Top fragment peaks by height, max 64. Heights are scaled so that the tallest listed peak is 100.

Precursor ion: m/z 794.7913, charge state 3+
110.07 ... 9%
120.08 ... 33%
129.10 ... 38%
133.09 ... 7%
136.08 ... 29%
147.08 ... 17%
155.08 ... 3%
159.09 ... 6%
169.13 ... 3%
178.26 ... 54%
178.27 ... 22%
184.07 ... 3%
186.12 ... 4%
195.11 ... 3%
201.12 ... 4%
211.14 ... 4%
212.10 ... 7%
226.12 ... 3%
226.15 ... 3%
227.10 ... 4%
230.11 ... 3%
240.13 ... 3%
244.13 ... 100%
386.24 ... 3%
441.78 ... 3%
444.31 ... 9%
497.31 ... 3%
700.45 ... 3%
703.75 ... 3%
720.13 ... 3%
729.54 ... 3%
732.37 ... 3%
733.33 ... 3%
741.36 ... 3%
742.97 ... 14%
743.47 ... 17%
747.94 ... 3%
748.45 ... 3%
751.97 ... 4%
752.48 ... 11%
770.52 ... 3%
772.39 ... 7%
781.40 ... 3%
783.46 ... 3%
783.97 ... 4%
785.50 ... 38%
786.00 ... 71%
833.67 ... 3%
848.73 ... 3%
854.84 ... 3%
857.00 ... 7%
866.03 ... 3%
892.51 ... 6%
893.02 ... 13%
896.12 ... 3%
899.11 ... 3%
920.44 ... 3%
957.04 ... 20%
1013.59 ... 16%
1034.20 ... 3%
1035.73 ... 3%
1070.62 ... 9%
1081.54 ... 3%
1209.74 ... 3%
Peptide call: (+42.01)-AGRKLALKTIDWVAFAEIIPQ
Conf.: 98%
Modified residues: acetylation on the N-terminus; Molecular formula: C112H180N28O29; Calculated monoisotopic mass: 2381.3471 Da; Matched intensity: 35%; Cleavages seen: 10 of 20; Protein match: ATP synthase peripheral stalk subunit d, mitochondrial (ATP5PD, O75947); Residues: 2-22; Precursor neutral mass: 2381.352 Da
Explained peaks:
120.08 → immonium F
147.08 → y1
159.09 → immonium W
226.12 → y2-H2O
227.10 → y2-NH3
244.13 → y2
747.94 → b13^2
748.45 → b13^2+i
752.48 → b7
783.46 → b14^2
783.97 → b14^2+i
857.00 → b15^2
892.51 → b16^2
957.04 → b17^2
1013.59 → b18^2
1209.74 → b11

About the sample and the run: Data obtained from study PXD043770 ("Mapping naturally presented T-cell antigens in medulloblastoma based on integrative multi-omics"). The sample analysed here came from Homo sapiens. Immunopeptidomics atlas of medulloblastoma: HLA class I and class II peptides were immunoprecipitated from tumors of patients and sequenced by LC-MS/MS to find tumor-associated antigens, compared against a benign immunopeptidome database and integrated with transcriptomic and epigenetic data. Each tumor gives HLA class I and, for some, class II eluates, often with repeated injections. The sample: material: brain tumor tissue; clinical group: medulloblastoma; extract: HLA class II immunoprecipitation (Tü39 and L243). The experiment did not involve protease digestion of the sample. Note that the data were acquired on Orbitrap Fusion Lumos with HCD fragmentation.